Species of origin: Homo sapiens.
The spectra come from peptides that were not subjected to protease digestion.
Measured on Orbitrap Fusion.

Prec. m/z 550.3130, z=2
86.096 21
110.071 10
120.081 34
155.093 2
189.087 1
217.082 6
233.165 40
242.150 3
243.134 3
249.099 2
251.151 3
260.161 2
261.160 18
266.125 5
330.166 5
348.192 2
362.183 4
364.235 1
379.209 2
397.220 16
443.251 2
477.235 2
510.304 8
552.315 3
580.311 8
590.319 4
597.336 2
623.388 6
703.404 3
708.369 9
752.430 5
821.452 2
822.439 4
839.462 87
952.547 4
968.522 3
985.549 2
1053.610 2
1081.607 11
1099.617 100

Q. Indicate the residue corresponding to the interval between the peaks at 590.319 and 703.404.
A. Gap 113.085: leucine or isoleucine (L/I), residue mass 113.084.

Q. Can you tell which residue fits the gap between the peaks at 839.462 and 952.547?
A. They sit 113.085 apart, and that matches leucine or isoleucine (L/I) (residue mass 113.084).

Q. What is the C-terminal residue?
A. L/I, leucine or isoleucine.

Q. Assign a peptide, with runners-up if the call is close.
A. FISEIIHQL
Confidence: secure

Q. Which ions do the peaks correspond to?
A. 1099.617 (parent), 839.462 (y7), 233.165 (a2), 120.081 (immonium F), 86.096 (immonium L/I), 261.160 (b2), 397.220 (y3), 110.071 (immonium H), 510.304 (y4), 623.388 (y5), 217.082 (int SE), 330.166 (int ISE), 752.430 (y6), 266.125 (int HQ), 952.547 (y8), 590.319 (b5), 242.150 (y2-H2O), 251.151 (int IH), 968.522 (b8), 703.404 (b6), 243.134 (y2-NH3), 477.235 (b4), 348.192 (b3), 260.161 (y2), 821.452 (y7-H2O), 379.209 (y3-H2O), 443.251 (int ISEI), 189.087 (int SE-CO), 364.235 (int IIH)

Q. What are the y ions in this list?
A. y2, y3, y4, y5, y6, y7 and y8.

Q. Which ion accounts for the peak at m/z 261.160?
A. The peak at m/z 261.160 is b2: the first 2 residues (FI), charge 1+.